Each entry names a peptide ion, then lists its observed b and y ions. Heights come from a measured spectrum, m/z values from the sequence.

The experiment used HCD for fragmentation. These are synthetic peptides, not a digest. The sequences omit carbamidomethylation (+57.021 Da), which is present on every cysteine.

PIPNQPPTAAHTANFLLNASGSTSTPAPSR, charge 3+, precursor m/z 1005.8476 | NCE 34
175.12 46 y1
211.14 27 b2
359.20 14 y3
527.29 49 y5
550.30 10 b5
628.34 12 y6
715.37 20 y7
816.42 25 y8
903.45 22 y9
960.47 62 y10
987.53 13 b10
1047.51 74 y11
1118.54 56 y12
1185.10 15 y24^2
1225.63 27 b12
1232.59 71 y13
1233.62 100 y25^2
1345.67 71 y14
1403.20 18 y28^2
1458.75 20 y15
1459.74 20 y29^2
1719.87 9 y17
1790.90 12 y18
1891.95 17 y19

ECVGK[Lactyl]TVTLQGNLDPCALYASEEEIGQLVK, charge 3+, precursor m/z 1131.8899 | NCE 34
147.11 58 y1
246.18 22 y2
359.27 29 y3
487.32 19 y4
544.35 72 y5
657.43 45 y6
915.51 27 y8
1075.03 18 y19^2
1131.59 100 y10
1188.59 100 b10
1202.63 91 y11
1365.69 85 y12
1478.77 25 y13

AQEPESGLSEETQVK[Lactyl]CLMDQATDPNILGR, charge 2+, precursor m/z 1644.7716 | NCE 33
175.12 9 y1
200.10 5 b2
232.14 6 y2
345.22 14 y3
669.40 100 y6
784.43 12 y7
885.48 9 y8
956.52 14 y9
1084.57 14 y10
1199.60 14 y11
1330.64 13 y12

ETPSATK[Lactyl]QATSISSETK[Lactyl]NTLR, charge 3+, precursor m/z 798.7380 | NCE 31
175.12 51 y1
231.10 57 b2
288.20 13 y2
352.21 3 y5^2
389.25 8 y3
394.20 5 b7^2
402.73 5 y6^2
458.22 13 b8^2
493.74 5 b9^2
503.29 44 y4
510.77 2 y8^2
554.29 9 y9^2
703.41 41 y5
731.36 1 b14^2
804.46 56 y6
915.44 12 b8
933.50 29 y7
986.48 11 b9
1020.53 49 y8
1082.56 4 y19^2
1087.53 2 b10
1107.56 100 y9
1110.55 4 b20^2
1220.65 11 y10
1307.68 10 y11
1374.67 2 b13
1408.73 7 y12
1479.76 1 y13
1607.82 1 y14

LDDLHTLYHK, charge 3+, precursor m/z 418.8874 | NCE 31
147.11 100 y1
229.12 15 b2
284.17 31 y2
331.19 4 y5^2
344.15 4 b3
348.17 2 b6^2
399.72 19 y6^2
404.71 1 b7^2
456.26 18 y7^2
457.23 3 b4
513.77 10 y8^2
554.77 1 b9^2
560.32 25 y4
571.29 40 y9^2
661.37 22 y5
695.34 5 b6
798.43 9 y6
911.51 4 y7

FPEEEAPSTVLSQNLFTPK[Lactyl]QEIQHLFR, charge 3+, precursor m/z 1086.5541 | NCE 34
175.12 10 y1
245.13 5 b2
322.19 6 y2
374.17 4 b3
435.27 5 y3
503.21 4 b4
572.33 6 y4
632.26 6 b5
635.85 2 y9^2
684.38 16 y10^2
700.39 8 y5
703.29 12 b6
734.90 5 y11^2
813.47 9 y6
942.52 9 y7
988.43 4 b9
1029.54 2 y16^2
1070.57 10 y8
1087.49 100 b10
1200.58 5 b11
1270.69 6 y9
1278.18 4 y21^2
1287.61 2 b12
1367.74 56 y10
1468.79 19 y11
1615.86 13 y12
1728.94 3 y13
1842.99 2 y14

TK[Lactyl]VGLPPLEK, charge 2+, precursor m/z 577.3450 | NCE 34
147.11 9 y1
276.16 3 y2
302.17 50 b2
334.70 1 b6^2
383.23 2 b7^2
389.24 2 y3
401.24 10 b3
458.26 3 b4
486.29 11 y4
526.82 1 y9^2
571.34 3 b5
583.34 100 y5
668.40 1 b6
696.43 4 y6
753.45 34 y7
852.52 44 y8
878.53 1 b8
1052.64 1 y9